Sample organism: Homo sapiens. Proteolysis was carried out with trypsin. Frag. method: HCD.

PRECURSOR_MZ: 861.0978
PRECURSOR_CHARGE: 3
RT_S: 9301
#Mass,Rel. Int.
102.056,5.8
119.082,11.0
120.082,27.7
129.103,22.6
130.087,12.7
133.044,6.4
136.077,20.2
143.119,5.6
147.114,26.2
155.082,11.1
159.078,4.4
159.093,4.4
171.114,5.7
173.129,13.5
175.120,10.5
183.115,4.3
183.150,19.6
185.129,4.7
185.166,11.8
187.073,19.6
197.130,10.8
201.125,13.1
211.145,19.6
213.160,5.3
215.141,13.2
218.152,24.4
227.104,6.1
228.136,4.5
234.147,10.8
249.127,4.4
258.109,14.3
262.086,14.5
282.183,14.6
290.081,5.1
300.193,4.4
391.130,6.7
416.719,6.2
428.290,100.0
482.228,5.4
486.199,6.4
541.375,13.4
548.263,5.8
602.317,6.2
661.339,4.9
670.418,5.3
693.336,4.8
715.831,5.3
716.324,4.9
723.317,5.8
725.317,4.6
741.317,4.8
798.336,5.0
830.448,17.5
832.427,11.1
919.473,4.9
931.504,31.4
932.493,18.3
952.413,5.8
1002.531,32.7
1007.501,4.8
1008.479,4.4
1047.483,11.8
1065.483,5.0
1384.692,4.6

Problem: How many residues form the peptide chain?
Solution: It has 29 residues.

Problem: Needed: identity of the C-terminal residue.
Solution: K, that is, lysine.

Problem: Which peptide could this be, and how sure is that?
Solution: GQ(deam)AGGGGPGTGPGLGEAGSLATC(cam)ELPLAK
ID confidence: very strong

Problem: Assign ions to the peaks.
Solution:
| m/z | ion |
|---|---|
| 428.290 | y4 |
| 1002.531 | y9 |
| 931.504 | y8 |
| 147.114 | y1 |
| 218.152 | y2 |
| 129.103 | y1-H2O |
| 183.150 | int(LP-CO) |
| 187.073 | b2 |
| 211.145 | int(LP) |
| 830.448 | y7 |
| 282.183 | int(PLA) |
| 262.086 | int(TC(cam)) |
| 258.109 | b3 |
| 541.375 | y5 |
| 201.125 | y2-NH3 |
| 130.087 | y1-NH3 |
| 1047.483 | b14-H2O |
| 155.082 | int(GP) |
| 391.130 | int(TC(cam)E) |
| 486.199 | b7 |
| 133.044 | Imm-C(cam) |
| 723.317 | b10-H2O |
| 102.056 | Imm-E |
| 952.413 | b13 |
| 171.114 | int(GL) |
| 143.119 | int(GL-CO) |
| 670.418 | y6 |
| 290.081 | int(C(cam)E) |
| 798.336 | b11 |
| 741.317 | b10 |
| 185.129 | int(LA) |
| 228.136 | int(GLG) |
| 159.078 | a2 |